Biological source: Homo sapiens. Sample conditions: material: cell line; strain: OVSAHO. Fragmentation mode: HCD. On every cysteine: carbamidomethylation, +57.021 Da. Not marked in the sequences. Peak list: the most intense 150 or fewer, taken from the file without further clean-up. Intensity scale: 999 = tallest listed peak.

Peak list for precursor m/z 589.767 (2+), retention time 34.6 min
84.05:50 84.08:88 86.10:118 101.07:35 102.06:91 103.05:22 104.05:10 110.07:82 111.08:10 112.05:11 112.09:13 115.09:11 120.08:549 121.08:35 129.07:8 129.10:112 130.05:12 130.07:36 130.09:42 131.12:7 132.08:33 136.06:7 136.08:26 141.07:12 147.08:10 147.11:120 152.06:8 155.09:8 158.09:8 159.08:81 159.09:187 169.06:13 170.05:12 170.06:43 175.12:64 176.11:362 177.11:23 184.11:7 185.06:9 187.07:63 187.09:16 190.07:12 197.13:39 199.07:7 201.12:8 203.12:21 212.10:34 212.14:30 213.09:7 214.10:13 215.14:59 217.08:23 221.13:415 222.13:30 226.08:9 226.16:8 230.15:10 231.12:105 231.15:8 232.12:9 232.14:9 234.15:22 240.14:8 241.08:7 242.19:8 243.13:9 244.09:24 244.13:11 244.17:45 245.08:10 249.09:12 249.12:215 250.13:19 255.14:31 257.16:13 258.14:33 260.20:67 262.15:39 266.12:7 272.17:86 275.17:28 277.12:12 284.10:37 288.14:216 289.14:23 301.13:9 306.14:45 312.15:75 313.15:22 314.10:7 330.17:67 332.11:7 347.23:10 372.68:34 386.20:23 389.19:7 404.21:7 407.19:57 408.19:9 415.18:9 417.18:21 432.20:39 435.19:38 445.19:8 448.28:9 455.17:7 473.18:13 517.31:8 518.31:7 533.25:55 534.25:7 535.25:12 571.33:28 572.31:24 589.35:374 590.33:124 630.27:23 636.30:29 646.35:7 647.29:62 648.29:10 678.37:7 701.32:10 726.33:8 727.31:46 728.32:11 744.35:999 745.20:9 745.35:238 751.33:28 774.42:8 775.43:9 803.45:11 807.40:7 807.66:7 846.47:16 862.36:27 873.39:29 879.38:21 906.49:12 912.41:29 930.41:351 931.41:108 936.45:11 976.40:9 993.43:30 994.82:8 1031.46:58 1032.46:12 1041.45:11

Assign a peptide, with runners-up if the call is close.
  FTGEPNTCPR | 0.99

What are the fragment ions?
ion	m/z
imm E-H2O	84.05
imm E	102.06
imm R-NH3	112.09
imm F	120.08
imm F iso1	121.08
int. TG-H2O	141.07
y(1)-NH3	158.09
int. TG	159.08
int. GE-H2O	169.06
y(1)	175.12
int. PN-CO	184.11
int. GE	187.07
int. PN	212.10
a(2)	221.13
a(2) iso1	222.13
b(2)-H2O	231.12
b(2)-H2O iso1	232.12
b(2)	249.12
b(2) iso1	250.13
y(2)-NH3	255.14
y(2)	272.17
b(3)-H2O	288.14
b(3)-H2O iso1	289.14
b(3)	306.14
y(6)^2+	372.68
a(4)	407.19
y(3)-NH3	415.18
b(4)-H2O	417.18
y(3)	432.20
b(4)	435.19
int. PNTC	473.18
y(4)	533.25
y(4) iso1	534.25
y(5)-NH3	630.27
y(5)	647.29
y(5) iso1	648.29
y(6)-H2O	726.33
y(6)-NH3	727.31
y(6)-NH3 iso1	728.32
y(6)	744.35
y(6) iso1	745.35
y(7)	873.39
y(8)	930.41
y(8) iso1	931.41
y(9)	1031.46
y(9) iso1	1032.46

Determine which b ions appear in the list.
b2, b3 and b4.

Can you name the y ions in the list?
y1, y2, y3, y4, y5, y6, y7, y8 and y9.

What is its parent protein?
Cysteine-rich protein 2 (CRIP2, P52943), residues 119 to 128.